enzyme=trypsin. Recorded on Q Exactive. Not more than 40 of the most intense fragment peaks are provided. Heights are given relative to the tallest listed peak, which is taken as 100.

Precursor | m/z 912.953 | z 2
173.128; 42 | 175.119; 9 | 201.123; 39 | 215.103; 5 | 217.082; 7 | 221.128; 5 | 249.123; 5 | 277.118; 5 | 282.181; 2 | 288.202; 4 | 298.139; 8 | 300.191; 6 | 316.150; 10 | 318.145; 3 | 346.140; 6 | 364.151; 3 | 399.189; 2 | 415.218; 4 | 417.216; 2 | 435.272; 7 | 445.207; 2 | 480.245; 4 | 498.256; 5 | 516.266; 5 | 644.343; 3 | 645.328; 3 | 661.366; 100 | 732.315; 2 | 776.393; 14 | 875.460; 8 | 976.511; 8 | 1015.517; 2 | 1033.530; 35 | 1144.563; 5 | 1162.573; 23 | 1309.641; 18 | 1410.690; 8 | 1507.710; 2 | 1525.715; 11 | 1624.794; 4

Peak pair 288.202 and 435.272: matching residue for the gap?
The distance between the peaks is 147.070, which fits the residue mass of phenylalanine (F), 147.068.

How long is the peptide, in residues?
16 residues long.

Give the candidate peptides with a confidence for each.
- SIVDTFEGTVDPEFIR 99%

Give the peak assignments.
y5 661.366; a2 173.128; b2 201.123; y9 1033.530; y10 1162.573; y11 1309.641; y6 776.393; y13 1525.715; VDT internal 316.150; y1 175.119; y12 1410.690; y7 875.460; VDT-H2O internal 298.139; y8 976.511; y3 435.272; DT internal 217.082; b3 300.191; DTF-H2O internal 346.140; b5 516.266; y10-H2O 1144.563; b5-H2O 498.256; TF internal 249.123; VD internal 215.103; TF-CO internal 221.128; FE internal 277.118; b4 415.218; y8-NH3²⁺ 480.245; y2 288.202; y14 1624.794; b6-H2O 645.328; DTF internal 364.151; y5-NH3 644.343; y13-H2O 1507.710; b3-H2O 282.181; y9-H2O 1015.517

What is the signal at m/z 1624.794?
m/z 1624.794: y14, the last 14 residues (VDTFEGTVDPEFIR), charge 1+.

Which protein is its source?
Hydrolase, alpha/beta fold family (MXAN_0201, Q1DFU0), residues 185 to 200.

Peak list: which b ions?
b2, b3, b4 and b5.